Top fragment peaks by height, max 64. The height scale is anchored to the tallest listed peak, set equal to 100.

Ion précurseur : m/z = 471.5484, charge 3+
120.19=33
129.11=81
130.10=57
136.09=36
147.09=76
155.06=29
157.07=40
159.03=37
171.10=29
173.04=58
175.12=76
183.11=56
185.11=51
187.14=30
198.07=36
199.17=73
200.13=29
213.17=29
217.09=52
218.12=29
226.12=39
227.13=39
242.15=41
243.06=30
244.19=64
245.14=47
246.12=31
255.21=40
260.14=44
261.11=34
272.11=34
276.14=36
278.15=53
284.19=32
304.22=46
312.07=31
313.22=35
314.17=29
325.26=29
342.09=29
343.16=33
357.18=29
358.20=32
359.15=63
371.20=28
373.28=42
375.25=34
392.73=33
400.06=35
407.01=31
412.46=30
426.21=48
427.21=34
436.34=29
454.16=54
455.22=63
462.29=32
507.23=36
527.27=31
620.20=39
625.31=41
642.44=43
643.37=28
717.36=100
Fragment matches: y1 147.09 | y2 244.19 | y5 625.31 | b9-H2O^2 436.34 | y3-H3PO4 or y5^2 313.22
Candidate: GSAQESLDTIS[Phospho]PK (90%) or GSAQESLDT[Phospho]ISPK (5%)
Positional isomers that this scan does not fully resolve.
Mods: phosphorylation on S11; Chemical formula: C55H94N15O26P; Calculated monoisotopic mass: 1411.6232 Da; Intensity explained: 9%

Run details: The sample was sourced from Mus musculus. The mass spectrometer used for acquisition was Orbitrap Fusion Lumos. Fragments were measured at unit resolution, so match them within 0.5 m/z.